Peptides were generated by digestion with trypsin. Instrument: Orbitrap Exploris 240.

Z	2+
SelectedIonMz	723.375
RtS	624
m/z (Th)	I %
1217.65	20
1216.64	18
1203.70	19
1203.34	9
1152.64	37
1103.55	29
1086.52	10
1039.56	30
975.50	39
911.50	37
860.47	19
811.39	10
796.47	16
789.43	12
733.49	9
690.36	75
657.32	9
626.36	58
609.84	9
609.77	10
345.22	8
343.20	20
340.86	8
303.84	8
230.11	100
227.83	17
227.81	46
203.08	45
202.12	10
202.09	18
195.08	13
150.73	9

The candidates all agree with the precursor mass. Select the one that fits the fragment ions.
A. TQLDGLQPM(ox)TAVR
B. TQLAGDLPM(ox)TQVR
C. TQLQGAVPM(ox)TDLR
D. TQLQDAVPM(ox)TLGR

The answer is D, TQLQDAVPM(ox)TLGR. Per candidate, the matched b and y ions number 6 for A, 6 for B, 5 for C and 10 for D.

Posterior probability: 99%
Peak identities: 345.22 [y_3], 690.36 [y_6], 789.43 [y_7], 860.47 [y_8], 975.50 [y_9], 1103.55 [y_10], 1216.64 [y_11], 230.11 [b_2], 343.20 [b_3], 657.32 [b_6], 626.36 [y_6-CH4SO], 796.47 [y_8-CH4SO], 911.50 [y_9-CH4SO], 1039.56 [y_10-CH4SO], 1086.52 [y_10-NH3], 1152.64 [y_11-CH4SO], 202.12 [a_2], 1217.65 [y_11 isotope]